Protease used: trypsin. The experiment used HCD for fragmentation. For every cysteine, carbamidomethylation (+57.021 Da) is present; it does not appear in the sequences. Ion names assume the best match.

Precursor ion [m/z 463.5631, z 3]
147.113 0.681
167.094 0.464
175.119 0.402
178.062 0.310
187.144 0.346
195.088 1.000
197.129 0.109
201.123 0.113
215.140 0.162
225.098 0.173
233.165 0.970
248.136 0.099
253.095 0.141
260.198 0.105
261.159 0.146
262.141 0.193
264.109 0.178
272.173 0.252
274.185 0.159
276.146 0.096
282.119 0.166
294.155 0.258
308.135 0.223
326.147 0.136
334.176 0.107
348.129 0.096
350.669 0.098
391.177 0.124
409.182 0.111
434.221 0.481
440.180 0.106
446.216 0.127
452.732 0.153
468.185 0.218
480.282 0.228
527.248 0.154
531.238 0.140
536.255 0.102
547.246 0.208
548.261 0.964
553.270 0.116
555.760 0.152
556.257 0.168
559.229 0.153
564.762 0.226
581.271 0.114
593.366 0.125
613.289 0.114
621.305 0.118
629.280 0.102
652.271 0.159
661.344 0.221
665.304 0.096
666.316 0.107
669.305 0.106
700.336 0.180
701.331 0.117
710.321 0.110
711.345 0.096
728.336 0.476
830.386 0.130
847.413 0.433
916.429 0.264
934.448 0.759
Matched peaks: y1 at 175.12 | y2 at 274.19 | y3 at 434.22 | y4 at 548.26 | y5 at 661.34 | y7 at 847.41 | y8 at 934.45 | y9 2+ at 536.26 | y10 2+ at 564.76 | y11 2+ at 621.31 | b2 at 261.16 | b7 at 728.34 | y4-NH3 at 531.24 | y7-NH3 at 830.39 | y8-H2O at 916.43 | y9-H2O 2+ at 527.25 | y10-H2O 2+ at 555.76 | y10-NH3 2+ at 556.26 | b7-H2O at 710.32 | a2 at 233.17 | a7 at 700.34 | GH-CO internal at 167.09 | GH internal at 195.09 | HS internal at 225.10 | GHS-H2O internal at 264.11 | GHS internal at 282.12
Candidate: FIGHSGEINCVR 0.99
Theoretical neutral mass: 1387.6667 Da; Share of listed intensity explained: 58%; Precursor neutral mass: 1387.667 Da